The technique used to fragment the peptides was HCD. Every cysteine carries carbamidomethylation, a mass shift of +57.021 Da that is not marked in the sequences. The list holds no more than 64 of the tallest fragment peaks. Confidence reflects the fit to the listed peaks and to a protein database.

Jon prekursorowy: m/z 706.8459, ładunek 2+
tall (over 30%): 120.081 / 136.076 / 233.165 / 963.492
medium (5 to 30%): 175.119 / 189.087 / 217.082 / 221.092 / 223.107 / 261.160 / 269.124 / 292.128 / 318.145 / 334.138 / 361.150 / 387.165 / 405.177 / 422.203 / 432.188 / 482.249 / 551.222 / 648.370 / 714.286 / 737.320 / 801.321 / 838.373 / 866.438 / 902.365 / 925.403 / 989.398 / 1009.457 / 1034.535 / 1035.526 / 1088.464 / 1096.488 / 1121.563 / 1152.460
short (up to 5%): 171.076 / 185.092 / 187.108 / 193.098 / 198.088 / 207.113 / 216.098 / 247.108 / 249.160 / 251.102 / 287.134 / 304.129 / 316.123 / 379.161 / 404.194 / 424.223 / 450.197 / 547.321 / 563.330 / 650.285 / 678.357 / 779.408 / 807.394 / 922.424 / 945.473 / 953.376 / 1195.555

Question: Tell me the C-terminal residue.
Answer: R, arginine.

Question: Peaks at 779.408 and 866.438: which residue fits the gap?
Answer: The gap comes to 87.030. The residue that fits is serine (S), residue mass 87.032.

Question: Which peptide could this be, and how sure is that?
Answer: {"YGASAPSMTSATLR": "99%"}

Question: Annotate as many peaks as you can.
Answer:
- imm. Y, 136.08
- TS-H2O internal, 171.08
- y1, 175.12
- PS internal, 185.09
- TS internal, 189.09
- a2, 193.10
- GAS-H2O internal, 198.09
- GAS internal, 216.10
- b2, 221.09
- GASA internal, 287.13
- b3, 292.13
- b4-H2O, 361.15
- b4, 379.16
- a5, 422.20
- b5-H2O, 432.19
- b5, 450.20
- y9++, 482.25
- y5, 547.32
- y6, 648.37
- y7, 779.41
- y8, 866.44
- y9-H2O, 945.47
- y9, 963.49
- y10, 1034.54
- y11, 1121.56

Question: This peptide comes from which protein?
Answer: Aldo-keto reductase family 7 member A3 (AKR7A3, O95154), residues 256 to 269.

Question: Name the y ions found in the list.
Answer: y1, y5, y6, y7, y8, y9, y10 and y11.

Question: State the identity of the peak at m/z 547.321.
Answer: That's y5 at m/z 547.321, in other words the last 5 residues (SATLR), charge 1+.